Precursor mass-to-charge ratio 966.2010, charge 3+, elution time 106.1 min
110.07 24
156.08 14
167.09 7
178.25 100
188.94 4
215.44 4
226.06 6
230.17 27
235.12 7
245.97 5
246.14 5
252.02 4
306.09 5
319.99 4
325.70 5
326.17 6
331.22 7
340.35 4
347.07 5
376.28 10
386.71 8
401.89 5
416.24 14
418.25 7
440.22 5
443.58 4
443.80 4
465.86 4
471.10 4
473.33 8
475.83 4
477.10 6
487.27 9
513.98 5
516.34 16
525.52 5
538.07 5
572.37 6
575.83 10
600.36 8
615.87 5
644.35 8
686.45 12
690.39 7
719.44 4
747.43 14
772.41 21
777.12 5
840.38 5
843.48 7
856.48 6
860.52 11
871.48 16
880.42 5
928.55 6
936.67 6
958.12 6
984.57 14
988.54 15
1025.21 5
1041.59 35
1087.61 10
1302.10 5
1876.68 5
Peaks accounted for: 376.28 -> y1 +K[TMT6plex], 331.22 -> b1 +[TMT6plex]-T, 418.25 -> b2 +S, 644.35 -> b4 +PE, 772.41 -> b5 +Q, 871.48 -> b6 +V, 984.57 -> b7 +L, 1041.59 -> b8 +G, 516.34 -> y3-CH4SO, 686.45 -> y5-CH4SO, 928.55 -> y7-CH4SO, 843.48 -> a6, 110.07 -> H immonium, 230.17 -> cleaved tag
Leading candidate: [TMT6plex]-TSPEQVLGHLSEGLNLNQGIGM[Oxidation]K[TMT6plex] (0.90)
Modified residues: a TMT 6/10/11-plex tag on the N-terminus, oxidation on M22 and a TMT 6/10/11-plex tag on K23
Formula: C119[13C]8H212N32[15N]2O40S
Monoisotopic mass: 2895.5530 Da
Bonds covered: 8 of 22
Protein match: Beta-lactamase domain protein (Dhaf_1031, B8FZL7)
Residues: 105-127
Taxon: Desulfitobacterium hafniense
Residues the ladder does not order: P3-E4, H9-M22

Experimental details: The sample analysed here came from Desulfitobacterium hafniense DCB-2. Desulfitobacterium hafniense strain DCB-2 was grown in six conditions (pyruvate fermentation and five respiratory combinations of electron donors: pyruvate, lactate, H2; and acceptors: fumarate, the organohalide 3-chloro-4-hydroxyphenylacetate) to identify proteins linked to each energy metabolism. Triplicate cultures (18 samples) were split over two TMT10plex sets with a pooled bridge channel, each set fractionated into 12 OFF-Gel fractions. Sample conditions: strain: DCB-2; material: cells; extract: OFF-Gel peptide fraction; fraction: 05. Peptides were generated by digestion with trypsin. Acquired on Orbitrap Fusion Lumos with HCD.